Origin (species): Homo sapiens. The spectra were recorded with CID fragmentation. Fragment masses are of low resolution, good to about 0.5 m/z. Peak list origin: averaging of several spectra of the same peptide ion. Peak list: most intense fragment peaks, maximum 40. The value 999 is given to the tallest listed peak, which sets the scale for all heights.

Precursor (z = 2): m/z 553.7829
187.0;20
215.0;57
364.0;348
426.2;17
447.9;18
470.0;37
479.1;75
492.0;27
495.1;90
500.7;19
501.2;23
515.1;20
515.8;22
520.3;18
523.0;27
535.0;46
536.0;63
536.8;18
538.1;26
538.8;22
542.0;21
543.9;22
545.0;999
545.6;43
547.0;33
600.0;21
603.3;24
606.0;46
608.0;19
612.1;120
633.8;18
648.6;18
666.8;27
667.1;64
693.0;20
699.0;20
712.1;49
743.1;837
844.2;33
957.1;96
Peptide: LQQELMTLM [probable, 90%]
Formula: C47H83N11O15S2; Calculated monoisotopic mass: 1105.5512 Da; Intensity explained: 72%; Protein match: Ubiquitin-conjugating enzyme E2 C (UBE2C, O00762); Residues whose order the peaks leave open: L1-L5
Fragment ions: y3 364.0 | y4 495.1 | prec-H2O++ 545.0 | b5 612.1 | b6 743.1 | b7 844.2 | b8 957.1